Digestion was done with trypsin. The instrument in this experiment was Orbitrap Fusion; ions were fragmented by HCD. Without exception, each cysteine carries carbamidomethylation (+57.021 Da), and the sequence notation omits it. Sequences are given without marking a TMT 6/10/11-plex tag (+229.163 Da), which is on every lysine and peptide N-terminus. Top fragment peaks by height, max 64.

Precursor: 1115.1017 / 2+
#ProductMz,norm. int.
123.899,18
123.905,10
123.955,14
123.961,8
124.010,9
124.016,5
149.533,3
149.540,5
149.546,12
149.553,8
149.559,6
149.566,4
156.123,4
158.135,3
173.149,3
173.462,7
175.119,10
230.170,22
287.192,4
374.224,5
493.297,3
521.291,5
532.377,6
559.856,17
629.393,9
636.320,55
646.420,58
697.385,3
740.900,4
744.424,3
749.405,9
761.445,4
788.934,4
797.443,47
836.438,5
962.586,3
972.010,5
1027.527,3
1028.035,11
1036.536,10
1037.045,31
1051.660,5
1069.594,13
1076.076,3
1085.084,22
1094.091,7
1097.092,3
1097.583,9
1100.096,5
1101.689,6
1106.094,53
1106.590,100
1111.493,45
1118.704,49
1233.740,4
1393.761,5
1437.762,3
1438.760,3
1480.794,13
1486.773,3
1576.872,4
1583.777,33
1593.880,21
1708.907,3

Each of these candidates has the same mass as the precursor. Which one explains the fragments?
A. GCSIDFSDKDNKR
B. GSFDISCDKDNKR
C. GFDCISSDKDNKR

B, sequence GSFDISCDKDNKR. b and y ions matched in the spectrum: 11 for A, 23 for B and 11 for C.

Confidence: 99%
Identified fragments: prec-NH3²⁺ at 1106.590, y3 at 646.420, b4 at 636.320, prec-H2O²⁺ at 1106.094, y5 at 1118.704, y9²⁺ at 797.443, b8 at 1111.493, b10 at 1583.777, intact tag at 230.170, y9 at 1593.880, y8 at 1480.794, b12²⁺ at 1028.035, y1 at 175.119, y3-NH3 at 629.393, b5 at 749.405, y2 at 532.377, y7 at 1393.761, b2 at 374.224, b6 at 836.438, b3 at 521.291, y12²⁺ at 972.010, y8²⁺ at 740.900, y4 at 761.445, y9-NH3²⁺ at 788.934, y6 at 1233.740, b1 at 287.192, y10 at 1708.907, a3 at 493.297, y4-NH3 at 744.424, y7²⁺ at 697.385